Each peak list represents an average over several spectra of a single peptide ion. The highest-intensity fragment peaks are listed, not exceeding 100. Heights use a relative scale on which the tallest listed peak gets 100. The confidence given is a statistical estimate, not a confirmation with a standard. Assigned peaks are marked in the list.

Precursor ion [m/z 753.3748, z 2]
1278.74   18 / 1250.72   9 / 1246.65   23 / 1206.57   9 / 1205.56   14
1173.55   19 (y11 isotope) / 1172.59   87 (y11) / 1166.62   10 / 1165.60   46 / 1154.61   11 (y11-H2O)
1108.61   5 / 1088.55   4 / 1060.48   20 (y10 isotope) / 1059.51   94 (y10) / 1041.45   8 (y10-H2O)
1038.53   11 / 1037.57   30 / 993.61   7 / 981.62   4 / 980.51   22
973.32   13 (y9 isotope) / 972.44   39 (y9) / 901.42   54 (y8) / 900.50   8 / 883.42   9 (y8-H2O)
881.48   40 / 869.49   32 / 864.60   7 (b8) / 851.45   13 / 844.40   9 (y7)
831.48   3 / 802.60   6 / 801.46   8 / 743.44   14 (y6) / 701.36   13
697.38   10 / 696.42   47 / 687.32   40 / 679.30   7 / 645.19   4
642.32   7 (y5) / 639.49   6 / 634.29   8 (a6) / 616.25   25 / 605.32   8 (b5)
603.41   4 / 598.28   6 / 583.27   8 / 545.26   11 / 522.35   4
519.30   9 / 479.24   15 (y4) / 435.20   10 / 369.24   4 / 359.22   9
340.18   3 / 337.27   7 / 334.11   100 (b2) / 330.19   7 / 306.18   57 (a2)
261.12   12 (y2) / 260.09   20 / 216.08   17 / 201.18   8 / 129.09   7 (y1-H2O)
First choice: FWLSAGTTYAFNK (99%)
PTMs: none | Calculated monoisotopic mass: 1504.7351 Da | Bonds covered: 9 of 12 | Protein match: Long-chain fatty acid transport protein (fadL, P10384) | Location: 392-404

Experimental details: The analysed material came from Escherichia coli. The data were collected using HCD fragmentation. Fragment masses are of low resolution, good to about 0.5 m/z.